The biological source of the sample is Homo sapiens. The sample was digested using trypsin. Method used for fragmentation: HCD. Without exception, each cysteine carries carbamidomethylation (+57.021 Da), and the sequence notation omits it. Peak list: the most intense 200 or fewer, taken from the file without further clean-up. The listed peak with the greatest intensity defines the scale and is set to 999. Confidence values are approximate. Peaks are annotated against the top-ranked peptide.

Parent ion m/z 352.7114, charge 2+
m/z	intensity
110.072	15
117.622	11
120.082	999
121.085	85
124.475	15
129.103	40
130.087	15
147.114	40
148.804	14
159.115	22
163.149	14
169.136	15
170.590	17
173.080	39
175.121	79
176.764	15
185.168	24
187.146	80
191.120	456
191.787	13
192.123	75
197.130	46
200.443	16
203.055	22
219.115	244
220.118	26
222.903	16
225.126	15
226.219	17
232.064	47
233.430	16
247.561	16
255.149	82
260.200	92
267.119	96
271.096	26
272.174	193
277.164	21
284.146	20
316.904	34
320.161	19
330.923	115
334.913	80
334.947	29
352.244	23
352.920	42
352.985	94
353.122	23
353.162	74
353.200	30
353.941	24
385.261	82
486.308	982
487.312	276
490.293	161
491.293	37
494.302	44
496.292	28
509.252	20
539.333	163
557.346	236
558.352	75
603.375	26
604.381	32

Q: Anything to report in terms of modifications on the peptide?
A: No reportable modification.

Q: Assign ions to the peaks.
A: 175.121 [y(1)+ +R]; 272.174 [y(2)+ +P]; 385.261 [y(3)+ +L]; 486.308 [y(4)+ +T]; 557.346 [y(5)+ +A]; 219.115 [b(2)+ +FA]; 320.161 [b(3)+ +T]; 255.149 [y(2)-NH3+]; 539.333 [y(5)-H2O+]; 191.120 [a(2)+]; 120.082 [Imm-F]; 121.085 [Imm-F 13C]; 192.123 [a(2)+ 13C]; 220.118 [b(2)+ 13C]; 487.312 [y(4)+ 13C]; 558.352 [y(5)+ 13C]

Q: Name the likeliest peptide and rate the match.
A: FATLPR (confidence 95%)

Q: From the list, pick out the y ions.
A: y1, y2, y3, y4 and y5.

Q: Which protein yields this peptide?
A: Exocyst complex component 1 (EXOC1, Q9NV70), residues 443 to 448 (other genes whose proteins hold it: 4).

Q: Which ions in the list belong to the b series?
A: b2 and b3.

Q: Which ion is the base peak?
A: For m/z 120.082, the assignment is Imm-F: the immonium ion of phenylalanine.